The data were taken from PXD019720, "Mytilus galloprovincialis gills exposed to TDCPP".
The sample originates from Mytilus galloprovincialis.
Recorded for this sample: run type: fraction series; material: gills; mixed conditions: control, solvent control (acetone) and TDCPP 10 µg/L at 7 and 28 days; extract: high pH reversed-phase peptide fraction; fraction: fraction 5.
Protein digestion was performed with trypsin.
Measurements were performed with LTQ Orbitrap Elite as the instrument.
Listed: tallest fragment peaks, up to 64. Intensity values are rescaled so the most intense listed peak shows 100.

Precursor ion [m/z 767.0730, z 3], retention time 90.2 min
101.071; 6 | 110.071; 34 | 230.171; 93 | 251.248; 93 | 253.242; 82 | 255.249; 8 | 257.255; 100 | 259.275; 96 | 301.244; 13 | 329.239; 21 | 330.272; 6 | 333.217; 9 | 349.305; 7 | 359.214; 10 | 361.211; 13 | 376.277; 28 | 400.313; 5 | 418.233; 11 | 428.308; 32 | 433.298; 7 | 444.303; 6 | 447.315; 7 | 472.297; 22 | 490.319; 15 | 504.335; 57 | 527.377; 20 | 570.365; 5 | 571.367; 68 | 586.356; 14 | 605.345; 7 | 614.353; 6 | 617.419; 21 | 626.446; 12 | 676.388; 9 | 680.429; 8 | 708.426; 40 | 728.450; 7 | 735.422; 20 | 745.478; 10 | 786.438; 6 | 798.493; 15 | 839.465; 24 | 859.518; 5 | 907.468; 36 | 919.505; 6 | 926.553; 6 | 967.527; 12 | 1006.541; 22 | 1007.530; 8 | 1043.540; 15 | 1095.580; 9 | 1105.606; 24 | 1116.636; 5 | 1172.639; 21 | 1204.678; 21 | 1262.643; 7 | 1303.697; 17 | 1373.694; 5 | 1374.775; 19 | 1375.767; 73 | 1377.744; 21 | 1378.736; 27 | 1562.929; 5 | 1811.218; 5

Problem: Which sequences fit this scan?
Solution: (tmt)-EIVHMQAGQC(cam)GNQIGAK(tmt)
Conf.: near certain
Not ruled out: none in contention

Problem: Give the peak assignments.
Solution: 101.07 = imm(Q), 110.07 = imm(H), 230.17 = cleaved tag, 359.21 = b1, 376.28 = y1, 444.30 = a2, 447.32 = y2, 472.30 = b2, 504.34 = y3, 571.37 = b3, 617.42 = y4, 680.43 = a4, 708.43 = b4, 728.45 = y5-NH3, 745.48 = y5, 839.47 = b5, 859.52 = y6, 967.53 = b6, 1095.58 = b8
Likely co-fragmented peptide: (tmt)-MGPVTAAADNK(tmt)/2 at m/z 766.93, with 418.23 = b2, 490.32 = y2, 605.35 = y3, 614.35 = b4, 676.39 = y4, 786.44 = b6, 919.51 = y7, 1043.54 = b9